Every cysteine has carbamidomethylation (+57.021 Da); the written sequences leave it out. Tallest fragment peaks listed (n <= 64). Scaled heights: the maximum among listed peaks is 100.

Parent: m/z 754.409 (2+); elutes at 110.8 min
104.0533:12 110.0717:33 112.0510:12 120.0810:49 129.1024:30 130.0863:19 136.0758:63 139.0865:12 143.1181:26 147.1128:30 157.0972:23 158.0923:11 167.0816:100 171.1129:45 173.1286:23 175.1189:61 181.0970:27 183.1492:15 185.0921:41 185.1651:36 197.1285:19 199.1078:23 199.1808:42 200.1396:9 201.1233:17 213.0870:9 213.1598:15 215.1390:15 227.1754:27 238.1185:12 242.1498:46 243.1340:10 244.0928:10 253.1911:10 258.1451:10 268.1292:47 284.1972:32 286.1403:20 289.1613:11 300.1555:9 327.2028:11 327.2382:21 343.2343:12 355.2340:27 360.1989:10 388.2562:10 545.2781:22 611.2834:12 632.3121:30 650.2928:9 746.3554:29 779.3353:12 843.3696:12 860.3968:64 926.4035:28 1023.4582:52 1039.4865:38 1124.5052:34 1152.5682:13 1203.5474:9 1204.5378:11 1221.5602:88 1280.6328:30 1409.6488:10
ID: ILGAILFEQTMDR isolated at M+1, probability 90%
Mods: none | Elemental formula: C67H111N17O20S | Calculated monoisotopic mass: 1505.7912 Da | Neutral mass: 1506.803 Da (M+1 peak) | Stretches of unproven order: Q9-D12
Ion assignments: Imm-M (104.0533); Imm-F (120.0810); y1-NH3 (158.0923); y1 (175.1189); a2 (199.1808); b2 (227.1754); internal LGA (242.1498); b3 (284.1972); a4 (327.2382); b4 (355.2340); y5 (650.2928); y6 (779.3353); y7 (926.4035); y8 (1039.4865); y9 (1152.5682); y11 (1280.6328)

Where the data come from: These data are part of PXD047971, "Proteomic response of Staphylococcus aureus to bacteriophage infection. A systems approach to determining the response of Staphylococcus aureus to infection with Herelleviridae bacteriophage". The sample comes from Staphylococcus aureus. Experimental condition: strain: SA191REV (sequence type 239); material: cells; medium: LB. The proteins were cleaved with trypsin. Measured on Q Exactive HF.